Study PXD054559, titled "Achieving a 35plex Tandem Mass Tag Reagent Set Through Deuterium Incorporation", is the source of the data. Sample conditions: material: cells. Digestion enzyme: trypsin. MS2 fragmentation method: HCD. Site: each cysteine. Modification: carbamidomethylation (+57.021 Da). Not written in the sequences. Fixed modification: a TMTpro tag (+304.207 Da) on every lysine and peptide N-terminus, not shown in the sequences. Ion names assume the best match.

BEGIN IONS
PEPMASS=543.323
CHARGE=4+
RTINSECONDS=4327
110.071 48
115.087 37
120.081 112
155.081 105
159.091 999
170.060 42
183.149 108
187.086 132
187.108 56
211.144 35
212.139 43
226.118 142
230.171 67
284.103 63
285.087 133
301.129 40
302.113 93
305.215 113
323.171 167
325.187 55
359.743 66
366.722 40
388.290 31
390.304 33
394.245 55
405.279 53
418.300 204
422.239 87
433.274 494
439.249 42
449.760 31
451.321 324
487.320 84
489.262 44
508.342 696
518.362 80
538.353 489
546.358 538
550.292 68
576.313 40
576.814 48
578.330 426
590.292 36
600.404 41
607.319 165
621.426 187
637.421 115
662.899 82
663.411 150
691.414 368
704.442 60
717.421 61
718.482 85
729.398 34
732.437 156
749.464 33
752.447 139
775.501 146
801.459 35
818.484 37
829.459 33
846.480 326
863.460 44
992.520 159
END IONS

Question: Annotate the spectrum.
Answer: {"int. GP": 155.081, "Imm-W": 159.091, "int. PL-CO": 183.149, "int. PL": 211.144, "int. PQ": 226.118, "int. WN": 301.129, "cleaved tag": 305.215, "int. PPQ": 323.171, "int. PQV": 325.187, "y4++": 359.743, "a1": 405.279, "int. PPQV": 422.239, "b1": 433.274, "y1": 451.321, "y2": 508.342, "a2": 518.362, "b2": 546.358, "int. PPQVQG": 607.319, "y3": 621.426, "y10++": 662.899, "a3": 704.442, "y4": 718.482, "b3": 732.437, "y5": 775.501, "a4": 818.484, "b4-NH3": 829.459, "b4": 846.480}

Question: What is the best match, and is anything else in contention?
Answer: QLWNPPQVQGPLGK, 99%

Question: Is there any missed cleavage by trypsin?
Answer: No, none.